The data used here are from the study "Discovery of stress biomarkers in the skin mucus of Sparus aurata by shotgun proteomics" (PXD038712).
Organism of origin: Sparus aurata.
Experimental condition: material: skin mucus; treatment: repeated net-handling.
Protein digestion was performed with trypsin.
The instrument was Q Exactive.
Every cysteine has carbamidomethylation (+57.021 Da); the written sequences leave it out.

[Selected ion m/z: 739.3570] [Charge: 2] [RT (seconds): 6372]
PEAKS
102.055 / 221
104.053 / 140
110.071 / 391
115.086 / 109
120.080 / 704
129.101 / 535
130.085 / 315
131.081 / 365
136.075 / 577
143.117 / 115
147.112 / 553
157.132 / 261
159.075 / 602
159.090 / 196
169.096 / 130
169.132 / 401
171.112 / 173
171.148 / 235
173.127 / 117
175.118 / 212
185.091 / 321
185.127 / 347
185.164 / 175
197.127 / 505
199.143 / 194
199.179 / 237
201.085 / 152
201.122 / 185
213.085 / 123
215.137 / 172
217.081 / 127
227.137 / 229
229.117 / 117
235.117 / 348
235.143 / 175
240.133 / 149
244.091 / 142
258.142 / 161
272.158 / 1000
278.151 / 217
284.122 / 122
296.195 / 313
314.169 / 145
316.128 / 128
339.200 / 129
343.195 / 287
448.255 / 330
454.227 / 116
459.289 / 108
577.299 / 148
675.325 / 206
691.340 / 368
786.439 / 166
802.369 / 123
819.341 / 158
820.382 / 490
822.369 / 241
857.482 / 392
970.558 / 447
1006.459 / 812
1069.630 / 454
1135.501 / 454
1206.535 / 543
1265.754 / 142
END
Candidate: SALAEWENEGLMK (prob. 0.90)
Modifications: none; Chemical formula: C64H100N16O22S; Monoisotopic mass: 1476.6919 Da; Precursor mass error: +5.1 ppm; Share of listed intensity explained: 44%; Bonds covered: 10 of 12; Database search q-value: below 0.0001; Source protein: UDP-N-acetylglucosamine pyrophosphorylase 1, like 1 (UAP1L1, A0A671YFM0); Residues: 85-97; Organism: Sparus aurata; Observed mass: 1476.699 Da
Matched peaks: 102.055: immonium E | 104.053: immonium M | 129.101: y1-H2O | 130.085: y1-NH3 | 131.081: a2 | 147.112: y1 | 159.075: b2 | 159.090: immonium W | 272.158: b3 | 278.151: y2 | 314.169: int LAE | 343.195: b4 | 448.255: y4 | 454.227: b5-H2O | 577.299: y5 | 691.340: y6 | 802.369: y7-H2O | 820.382: y7 | 1006.459: y8 | 1135.501: y9 | 1206.535: y10